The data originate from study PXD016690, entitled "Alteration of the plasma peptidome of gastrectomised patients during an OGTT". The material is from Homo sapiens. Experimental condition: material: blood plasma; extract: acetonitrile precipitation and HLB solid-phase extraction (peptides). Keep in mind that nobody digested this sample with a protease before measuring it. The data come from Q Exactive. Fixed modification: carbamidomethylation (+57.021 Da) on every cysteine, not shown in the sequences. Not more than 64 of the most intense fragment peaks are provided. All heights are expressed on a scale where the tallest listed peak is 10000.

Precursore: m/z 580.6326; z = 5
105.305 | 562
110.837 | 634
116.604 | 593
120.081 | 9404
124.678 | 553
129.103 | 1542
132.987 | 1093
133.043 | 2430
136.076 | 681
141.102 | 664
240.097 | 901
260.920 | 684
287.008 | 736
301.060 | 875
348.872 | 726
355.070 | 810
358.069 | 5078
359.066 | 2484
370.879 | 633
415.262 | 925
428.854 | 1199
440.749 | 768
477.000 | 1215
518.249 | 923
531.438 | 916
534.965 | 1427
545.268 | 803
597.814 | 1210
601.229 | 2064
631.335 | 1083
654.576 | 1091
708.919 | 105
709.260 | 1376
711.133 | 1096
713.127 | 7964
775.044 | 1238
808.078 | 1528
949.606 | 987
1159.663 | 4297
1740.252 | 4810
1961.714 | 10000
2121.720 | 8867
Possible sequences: {"FPICIFCCGCCHRSKCGMCCKT": "60%", "something unlisted": "40%"}
Fragment annotation:
1961.71 y15
120.08 imm. F
2121.72 y16
133.04 imm. C(cam)
601.23 y14^3+
654.58 y15^3+
631.34 b5
518.25 b4